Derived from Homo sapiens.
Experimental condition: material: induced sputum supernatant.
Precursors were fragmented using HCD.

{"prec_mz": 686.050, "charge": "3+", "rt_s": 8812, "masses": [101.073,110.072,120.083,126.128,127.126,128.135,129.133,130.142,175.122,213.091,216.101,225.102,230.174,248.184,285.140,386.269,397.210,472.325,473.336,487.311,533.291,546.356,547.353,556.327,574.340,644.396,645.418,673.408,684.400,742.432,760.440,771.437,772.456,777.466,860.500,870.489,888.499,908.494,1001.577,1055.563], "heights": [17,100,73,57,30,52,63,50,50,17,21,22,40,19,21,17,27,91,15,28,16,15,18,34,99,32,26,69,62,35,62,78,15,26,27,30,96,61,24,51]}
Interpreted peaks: 175.122 -> y1 | 472.325 -> y4 | 684.400 -> y6 | 771.437 -> y7 | 908.494 -> y8 | 1055.563 -> y9 | 1001.577 -> b10 | 397.210 -> int. PDLA | 101.073 -> imm Q | 110.072 -> imm H | 120.083 -> imm F
Top candidate: TKGVTSVSQIFHSPDLAIR (probable, 90%)
Calculated mass: 2055.1113 Da
Matched intensity: 38%